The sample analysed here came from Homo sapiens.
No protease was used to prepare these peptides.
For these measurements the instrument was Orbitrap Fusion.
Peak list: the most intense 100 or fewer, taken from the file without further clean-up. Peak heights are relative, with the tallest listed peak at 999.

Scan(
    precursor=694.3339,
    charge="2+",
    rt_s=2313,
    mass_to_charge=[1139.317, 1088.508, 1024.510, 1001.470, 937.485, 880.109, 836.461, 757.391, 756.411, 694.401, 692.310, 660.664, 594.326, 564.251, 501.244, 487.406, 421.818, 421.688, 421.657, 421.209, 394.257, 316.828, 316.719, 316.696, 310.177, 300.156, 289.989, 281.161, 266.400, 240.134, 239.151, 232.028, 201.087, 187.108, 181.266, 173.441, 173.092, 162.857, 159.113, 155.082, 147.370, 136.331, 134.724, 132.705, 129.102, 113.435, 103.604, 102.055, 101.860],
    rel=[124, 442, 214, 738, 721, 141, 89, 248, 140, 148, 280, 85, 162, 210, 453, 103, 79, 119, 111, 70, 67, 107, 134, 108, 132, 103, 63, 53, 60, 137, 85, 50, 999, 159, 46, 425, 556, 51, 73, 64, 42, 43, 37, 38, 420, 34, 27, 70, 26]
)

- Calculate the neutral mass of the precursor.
  From (m/z − 1.00728) × 2 we get 1386.653 Da.

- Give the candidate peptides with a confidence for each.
  AEVSPM[Oxidation]YGVQKY (prob. 99%)

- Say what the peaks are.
  102.055 imm. E, 159.113 internal VS-CO, 173.092 a2, 187.108 internal VS, 201.087 b2, 300.156 b3, 310.177 y2, 421.209 y3-NH3, 501.244 y8²⁺, 564.251 internal PM[Oxidation]YGV, 594.326 y5, 692.310 internal PM[Oxidation]YGVQ, 757.391 y6, 937.485 y8-CH4SO, 1001.470 y8, 1024.510 y9-CH4SO, 1088.508 y9